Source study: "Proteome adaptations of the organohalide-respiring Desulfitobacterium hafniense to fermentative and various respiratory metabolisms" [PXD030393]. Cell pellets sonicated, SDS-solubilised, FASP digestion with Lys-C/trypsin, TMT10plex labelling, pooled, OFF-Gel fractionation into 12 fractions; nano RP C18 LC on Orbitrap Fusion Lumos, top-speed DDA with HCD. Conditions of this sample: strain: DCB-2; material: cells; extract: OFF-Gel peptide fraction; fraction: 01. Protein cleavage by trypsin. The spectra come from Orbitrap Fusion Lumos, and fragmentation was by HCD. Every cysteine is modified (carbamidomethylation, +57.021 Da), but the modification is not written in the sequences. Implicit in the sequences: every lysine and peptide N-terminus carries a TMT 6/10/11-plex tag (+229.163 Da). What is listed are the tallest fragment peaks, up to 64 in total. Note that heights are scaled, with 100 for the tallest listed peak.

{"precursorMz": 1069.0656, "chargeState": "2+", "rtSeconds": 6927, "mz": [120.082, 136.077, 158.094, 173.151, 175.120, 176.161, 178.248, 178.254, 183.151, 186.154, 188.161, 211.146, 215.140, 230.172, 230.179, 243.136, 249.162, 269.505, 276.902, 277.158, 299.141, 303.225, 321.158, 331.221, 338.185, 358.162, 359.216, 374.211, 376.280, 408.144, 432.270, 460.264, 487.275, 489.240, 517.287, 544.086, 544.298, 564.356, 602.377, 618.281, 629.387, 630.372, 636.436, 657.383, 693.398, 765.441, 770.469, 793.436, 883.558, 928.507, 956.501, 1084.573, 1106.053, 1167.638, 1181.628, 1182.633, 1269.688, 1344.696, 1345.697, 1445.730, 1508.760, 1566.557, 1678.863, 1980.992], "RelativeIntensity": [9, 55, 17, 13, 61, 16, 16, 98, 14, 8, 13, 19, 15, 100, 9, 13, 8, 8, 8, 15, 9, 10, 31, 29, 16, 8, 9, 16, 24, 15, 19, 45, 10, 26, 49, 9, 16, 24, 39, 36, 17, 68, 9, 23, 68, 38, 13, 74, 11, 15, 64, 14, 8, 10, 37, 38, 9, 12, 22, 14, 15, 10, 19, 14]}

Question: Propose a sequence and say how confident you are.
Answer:
1. TEGLYYPLYDEILYR | 0.99

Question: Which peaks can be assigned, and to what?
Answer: 136.077 imm Y; 158.094 y1-17; 175.120 y1; 183.151 internal PL-28; 211.146 internal PL; 215.140 internal EI-28; 230.172 intact tag; 243.136 internal EI; 249.162 internal LY-28; 277.158 internal LY; 303.225 a1; 321.158 y2-17; 331.221 b1; 338.185 y2; 358.162 internal DEI; 374.211 internal YPL; 408.144 internal YDE; 432.270 a2; 460.264 b2; 489.240 internal PLYD; 517.287 b3; 564.356 y4; 602.377 a4; 618.281 internal PLYDE; 630.372 b4; 693.398 y5; 765.441 a5; 793.436 b5; 928.507 a6; 956.501 b6; 1084.573 y8; 1181.628 y9; 1182.633 y9 13C; 1344.696 y10